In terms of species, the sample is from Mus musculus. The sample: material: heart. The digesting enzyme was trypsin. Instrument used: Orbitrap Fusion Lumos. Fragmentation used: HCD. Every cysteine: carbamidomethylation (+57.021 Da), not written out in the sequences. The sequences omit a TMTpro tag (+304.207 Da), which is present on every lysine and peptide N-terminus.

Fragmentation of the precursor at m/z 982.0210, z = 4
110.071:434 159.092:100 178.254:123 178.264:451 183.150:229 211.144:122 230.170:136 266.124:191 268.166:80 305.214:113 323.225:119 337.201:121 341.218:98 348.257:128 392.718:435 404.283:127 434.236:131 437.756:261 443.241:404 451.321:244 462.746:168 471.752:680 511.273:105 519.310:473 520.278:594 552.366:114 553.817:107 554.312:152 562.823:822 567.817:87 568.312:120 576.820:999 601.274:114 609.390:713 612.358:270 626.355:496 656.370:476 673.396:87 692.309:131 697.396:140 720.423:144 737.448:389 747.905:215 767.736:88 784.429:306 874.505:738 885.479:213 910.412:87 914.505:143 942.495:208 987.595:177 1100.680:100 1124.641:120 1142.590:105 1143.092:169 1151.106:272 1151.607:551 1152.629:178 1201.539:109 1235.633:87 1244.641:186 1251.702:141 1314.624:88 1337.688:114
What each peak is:
- 451.321: y1+
- 552.366: y2+
- 609.390: y3+
- 737.448: y4+
- 874.505: y5+
- 437.756: y5++
- 987.595: y6+
- 1100.680: y7+
- 1151.106: y18++
- 767.736: y18+++
- 404.283: b1+
- 519.310: b2+
- 656.370: b3+
- 784.429: b4+
- 392.718: b4++
- 885.479: b5+
- 443.241: b5++
- 942.495: b6+
- 471.752: b6++
- 520.278: b7++
- 1152.629: b8+
- 576.820: b8++
- 1251.702: b9+
- 626.355: b9++
- 747.905: b11++
- 720.423: y4-NH3+
- 1142.590: y18-NH3++
- 1235.633: y20-NH3++
- 434.236: b5-H2O++
- 462.746: b6-H2O++
- 511.273: b7-H2O++
- 567.817: b8-H2O++
- 568.312: b8-NH3++
- 914.505: a6+
- 1124.641: a8+
- 183.150: internal-PI-CO
- 211.144: internal-PI
- 266.124: internal-HQ
- 268.166: internal-GPI
- 110.071: imm. H
- 159.092: imm. W
- 305.214: whole tag
- 1143.092: y18-NH3++ 13C
- 1151.607: y18++ 13C
Interpretation: VDHQTGPIVWGEPGTNGQHAFYQLIHQGTK isolated at M+1
Probability correct: 0.70
Not ruled out: VDHQTGPIVWGEPGTN[+0.9840]GQHAFYQLIHQGTK [0.15]
Either deamidation, or the instrument picked a heavier isotope.
Protein: Glucose-6-phosphate isomerase (Gpi, P06745)
Position in protein: 371-400
Organism: Mus musculus
Neutral mass: 3924.055 Da (M+1 peak)